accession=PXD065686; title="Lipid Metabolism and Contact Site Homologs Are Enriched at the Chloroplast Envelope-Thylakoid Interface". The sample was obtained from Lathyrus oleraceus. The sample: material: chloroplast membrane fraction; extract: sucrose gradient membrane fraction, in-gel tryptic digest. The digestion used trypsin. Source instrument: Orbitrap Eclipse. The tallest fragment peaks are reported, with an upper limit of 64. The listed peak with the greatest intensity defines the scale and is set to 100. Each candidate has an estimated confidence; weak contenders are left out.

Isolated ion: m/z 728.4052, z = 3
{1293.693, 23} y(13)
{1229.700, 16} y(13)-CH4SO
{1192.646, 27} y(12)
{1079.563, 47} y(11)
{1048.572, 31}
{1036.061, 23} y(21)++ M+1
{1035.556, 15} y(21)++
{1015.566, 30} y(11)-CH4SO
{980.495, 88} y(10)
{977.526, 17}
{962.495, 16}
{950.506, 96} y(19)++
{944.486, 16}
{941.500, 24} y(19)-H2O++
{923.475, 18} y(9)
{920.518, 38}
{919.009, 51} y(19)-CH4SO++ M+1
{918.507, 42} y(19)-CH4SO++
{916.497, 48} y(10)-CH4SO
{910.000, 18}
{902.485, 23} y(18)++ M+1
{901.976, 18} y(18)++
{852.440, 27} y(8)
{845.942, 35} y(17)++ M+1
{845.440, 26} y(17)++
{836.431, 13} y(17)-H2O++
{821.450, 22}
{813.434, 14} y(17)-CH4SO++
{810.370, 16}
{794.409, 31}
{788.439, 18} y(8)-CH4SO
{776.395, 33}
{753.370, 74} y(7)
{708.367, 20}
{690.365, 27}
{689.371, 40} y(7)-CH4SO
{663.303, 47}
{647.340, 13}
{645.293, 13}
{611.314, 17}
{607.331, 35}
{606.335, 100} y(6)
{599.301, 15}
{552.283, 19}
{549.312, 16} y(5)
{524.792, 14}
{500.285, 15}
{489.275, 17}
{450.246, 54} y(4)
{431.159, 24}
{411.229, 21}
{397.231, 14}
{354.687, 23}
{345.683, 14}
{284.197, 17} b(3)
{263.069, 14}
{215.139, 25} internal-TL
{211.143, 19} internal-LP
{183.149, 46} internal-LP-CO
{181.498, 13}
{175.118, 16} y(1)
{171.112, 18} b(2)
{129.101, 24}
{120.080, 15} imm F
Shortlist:
#1 LGLPISATHTLVGAVM[+15.9949]GVGFAR, 99%
Mass error: +0.2 ppm
Intensity explained: 65%
Cleavages seen: 16 of 21
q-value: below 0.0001
Protein match: Phosphate transporter (KIW84_043429, A0A9D5AUP7)
Position in protein: 551-572
Species: Pisum sativum
Observed mass: 2182.194 Da